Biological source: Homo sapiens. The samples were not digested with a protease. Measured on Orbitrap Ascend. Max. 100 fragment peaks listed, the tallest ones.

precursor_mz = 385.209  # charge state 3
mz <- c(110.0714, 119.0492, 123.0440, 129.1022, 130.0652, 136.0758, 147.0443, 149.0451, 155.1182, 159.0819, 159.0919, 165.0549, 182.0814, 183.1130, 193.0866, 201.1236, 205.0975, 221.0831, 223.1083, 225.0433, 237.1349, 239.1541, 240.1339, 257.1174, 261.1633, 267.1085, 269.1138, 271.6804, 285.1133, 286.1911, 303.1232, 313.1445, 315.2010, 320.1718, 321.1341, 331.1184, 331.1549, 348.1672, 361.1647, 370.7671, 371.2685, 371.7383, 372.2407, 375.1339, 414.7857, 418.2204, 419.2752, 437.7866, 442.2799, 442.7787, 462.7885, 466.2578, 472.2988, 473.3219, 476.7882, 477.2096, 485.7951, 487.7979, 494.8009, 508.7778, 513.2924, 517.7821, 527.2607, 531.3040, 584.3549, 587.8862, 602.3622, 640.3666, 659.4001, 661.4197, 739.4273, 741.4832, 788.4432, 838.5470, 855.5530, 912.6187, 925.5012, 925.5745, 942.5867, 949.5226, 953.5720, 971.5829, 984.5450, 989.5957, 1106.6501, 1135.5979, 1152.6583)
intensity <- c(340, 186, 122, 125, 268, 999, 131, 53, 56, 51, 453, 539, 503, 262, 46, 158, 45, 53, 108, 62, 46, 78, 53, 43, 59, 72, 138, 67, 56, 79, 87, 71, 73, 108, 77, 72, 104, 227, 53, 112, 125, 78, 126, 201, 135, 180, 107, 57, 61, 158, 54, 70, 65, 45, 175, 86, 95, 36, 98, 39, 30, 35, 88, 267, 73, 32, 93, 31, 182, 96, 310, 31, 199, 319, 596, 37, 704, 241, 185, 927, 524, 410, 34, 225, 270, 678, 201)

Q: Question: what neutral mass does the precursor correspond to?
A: Evaluating 3 × (m/z − 1.00728) gives 1152.605 Da.

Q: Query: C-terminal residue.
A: It is tryptophan (W).

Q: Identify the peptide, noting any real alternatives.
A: EVHEKLRGW (0.99)

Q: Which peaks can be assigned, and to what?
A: 110.0714 is Imm-H, 159.0919 is Imm-W, 201.1236 is a2, 205.0975 is y1, 348.1672 is b3-H2O, 418.2204 is y3, 466.2578 is b8-H2O^2+, 477.2096 is b4-H2O, 513.2924 is y4-H2O, 531.3040 is y4, 659.4001 is y5, 788.4432 is y6, 925.5012 is y7, 949.5226 is b8

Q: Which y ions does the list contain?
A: y1, y3, y4, y5, y6 and y7.

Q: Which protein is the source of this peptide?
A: Triosephosphate isomerase (TPI1, P60174), residues 184 to 192.